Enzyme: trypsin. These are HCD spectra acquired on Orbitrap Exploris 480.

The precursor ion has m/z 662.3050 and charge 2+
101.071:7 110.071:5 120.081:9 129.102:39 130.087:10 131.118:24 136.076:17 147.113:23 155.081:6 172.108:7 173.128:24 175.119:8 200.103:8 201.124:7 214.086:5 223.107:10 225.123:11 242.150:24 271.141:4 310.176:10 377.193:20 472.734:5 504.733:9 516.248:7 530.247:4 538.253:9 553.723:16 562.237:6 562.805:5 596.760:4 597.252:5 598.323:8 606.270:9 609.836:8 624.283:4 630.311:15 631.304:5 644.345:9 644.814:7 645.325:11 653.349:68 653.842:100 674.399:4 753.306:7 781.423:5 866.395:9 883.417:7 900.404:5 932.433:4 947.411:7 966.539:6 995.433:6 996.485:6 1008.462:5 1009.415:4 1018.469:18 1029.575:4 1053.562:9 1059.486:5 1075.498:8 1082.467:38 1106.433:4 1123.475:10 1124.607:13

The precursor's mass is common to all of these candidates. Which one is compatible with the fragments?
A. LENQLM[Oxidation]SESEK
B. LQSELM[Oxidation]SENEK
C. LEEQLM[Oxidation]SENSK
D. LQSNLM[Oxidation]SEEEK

The answer is B. Matched b and y ions per candidate: 2 for A, 7 for B, 1 for C and 4 for D.

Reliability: secure, 99%
Assignments: 129.102 [y1-H2O], 1082.467 [y9], 242.150 [b2], 147.113 [y1], 1018.469 [y9-CH4SO], 630.311 [precursor-CH4SO++], 225.123 [b2-NH3], 130.087 [y1-NH3], 606.270 [y5], 866.395 [y7], 753.306 [y6], 101.071 [Q immonium], 995.433 [y8], 597.252 [y10-NH3++], 596.760 [y10-H2O++]